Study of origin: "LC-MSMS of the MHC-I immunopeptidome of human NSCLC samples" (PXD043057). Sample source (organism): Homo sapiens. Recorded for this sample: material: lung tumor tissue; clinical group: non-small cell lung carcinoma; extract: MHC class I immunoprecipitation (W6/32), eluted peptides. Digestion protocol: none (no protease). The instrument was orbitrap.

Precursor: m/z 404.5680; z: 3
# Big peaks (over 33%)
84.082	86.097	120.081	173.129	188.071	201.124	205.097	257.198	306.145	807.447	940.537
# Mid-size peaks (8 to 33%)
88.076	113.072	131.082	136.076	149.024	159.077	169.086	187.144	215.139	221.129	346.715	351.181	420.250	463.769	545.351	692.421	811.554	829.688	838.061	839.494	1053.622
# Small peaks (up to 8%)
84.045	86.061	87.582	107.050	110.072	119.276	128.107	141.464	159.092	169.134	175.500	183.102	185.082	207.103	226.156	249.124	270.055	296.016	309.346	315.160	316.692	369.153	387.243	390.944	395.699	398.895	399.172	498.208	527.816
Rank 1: GTLTFFKNRK, 0.99
Modifications: none
Elemental formula: C56H90N16O14
Calculated mass: 1210.6822 Da
Precursor error: -0.1 ppm
Share of listed intensity explained: 34%
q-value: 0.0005
Protein: SPRY domain-containing SOCS box protein 3 (SPSB3, Q6PJ21)
Location: 229-238
Order not shown by the fragments: G1-T2, K7-K10
Matched peaks: imm. K-NH3 = 84.082, imm. L/I = 86.097, imm. F = 120.081, a2 = 131.082, b2 = 159.077, y5(2+) = 346.715, precursor-NH3(3+) = 398.895, y6(2+) = 420.250, y4 = 545.351, y5 = 692.421, y6 = 839.494, y7 = 940.537, y8 = 1053.622